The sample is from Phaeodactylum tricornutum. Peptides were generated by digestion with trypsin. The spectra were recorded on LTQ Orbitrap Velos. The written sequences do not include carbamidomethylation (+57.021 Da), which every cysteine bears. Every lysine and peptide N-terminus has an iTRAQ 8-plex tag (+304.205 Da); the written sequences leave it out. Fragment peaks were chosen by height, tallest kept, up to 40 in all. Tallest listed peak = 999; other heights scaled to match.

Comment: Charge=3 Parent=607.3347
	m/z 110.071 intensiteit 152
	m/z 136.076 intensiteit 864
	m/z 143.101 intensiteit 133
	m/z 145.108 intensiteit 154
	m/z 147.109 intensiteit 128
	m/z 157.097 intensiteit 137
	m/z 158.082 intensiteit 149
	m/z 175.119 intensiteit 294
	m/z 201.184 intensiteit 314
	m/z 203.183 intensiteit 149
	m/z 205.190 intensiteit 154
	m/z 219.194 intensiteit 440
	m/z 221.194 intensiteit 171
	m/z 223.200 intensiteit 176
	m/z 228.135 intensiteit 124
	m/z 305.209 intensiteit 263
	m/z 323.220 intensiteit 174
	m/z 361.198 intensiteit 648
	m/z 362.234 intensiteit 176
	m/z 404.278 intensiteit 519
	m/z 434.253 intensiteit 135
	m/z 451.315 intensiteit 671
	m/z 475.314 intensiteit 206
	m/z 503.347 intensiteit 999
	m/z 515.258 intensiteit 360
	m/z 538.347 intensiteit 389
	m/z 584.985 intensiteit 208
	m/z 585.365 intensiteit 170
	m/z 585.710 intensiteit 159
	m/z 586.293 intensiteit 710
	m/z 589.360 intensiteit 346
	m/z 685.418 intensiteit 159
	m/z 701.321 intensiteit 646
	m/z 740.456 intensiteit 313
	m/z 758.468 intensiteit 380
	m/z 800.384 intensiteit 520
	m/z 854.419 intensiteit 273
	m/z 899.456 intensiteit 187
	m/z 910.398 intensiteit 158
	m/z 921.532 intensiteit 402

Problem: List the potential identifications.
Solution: VVPGTYVVDAPENR (very strong, 99%)

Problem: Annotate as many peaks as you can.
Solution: y1 at 175.119; y4 at 515.258; y5 at 586.293; y6 at 701.321; y7 at 800.384; y8 at 899.456; b1 at 404.278; b2 at 503.347; b5 at 758.468; b6 at 921.532; b5-H2O at 740.456; imm. Y at 136.076; cleaved tag at 305.209

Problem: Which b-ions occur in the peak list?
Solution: b1, b2, b5 and b6.